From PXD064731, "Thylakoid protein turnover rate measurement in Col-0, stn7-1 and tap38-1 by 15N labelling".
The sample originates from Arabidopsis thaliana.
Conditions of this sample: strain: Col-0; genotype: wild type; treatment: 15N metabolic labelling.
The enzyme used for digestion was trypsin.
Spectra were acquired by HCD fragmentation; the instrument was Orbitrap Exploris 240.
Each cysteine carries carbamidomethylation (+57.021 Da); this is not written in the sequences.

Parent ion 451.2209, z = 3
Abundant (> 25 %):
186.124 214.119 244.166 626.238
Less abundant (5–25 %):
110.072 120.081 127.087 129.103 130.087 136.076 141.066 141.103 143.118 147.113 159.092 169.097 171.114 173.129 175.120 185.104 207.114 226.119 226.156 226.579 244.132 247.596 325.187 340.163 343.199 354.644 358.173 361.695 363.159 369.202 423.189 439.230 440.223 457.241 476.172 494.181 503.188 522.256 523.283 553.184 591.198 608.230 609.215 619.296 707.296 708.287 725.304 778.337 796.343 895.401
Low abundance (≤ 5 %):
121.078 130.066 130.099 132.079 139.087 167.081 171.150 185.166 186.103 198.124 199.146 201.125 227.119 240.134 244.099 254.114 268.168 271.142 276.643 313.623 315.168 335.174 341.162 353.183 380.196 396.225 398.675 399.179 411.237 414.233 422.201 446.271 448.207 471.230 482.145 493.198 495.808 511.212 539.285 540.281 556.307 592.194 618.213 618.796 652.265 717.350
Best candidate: KDNVVQMM(ox)NEK (0.50); or KDNVVQM(ox)MNEK (0.45)
Too few site-determining ions to place the modification firmly.
Observed mass: 1350.641 Da
Peaks accounted for (top candidate):
* 129.103 = y1-18
* 130.066 = y2-17^2
* 130.087 = y1-17
* 147.113 = y1
* 226.119 = b2-18
* 244.132 = b2
* 340.163 = b3-18
* 358.173 = b3
* 398.675 = y6^2
* 439.230 = b4-18
* 448.207 = y7^2
* 457.241 = b4
* 539.285 = b5-17
* 556.307 = b5
* 778.337 = y6-18
* 796.343 = y6
* 895.401 = y7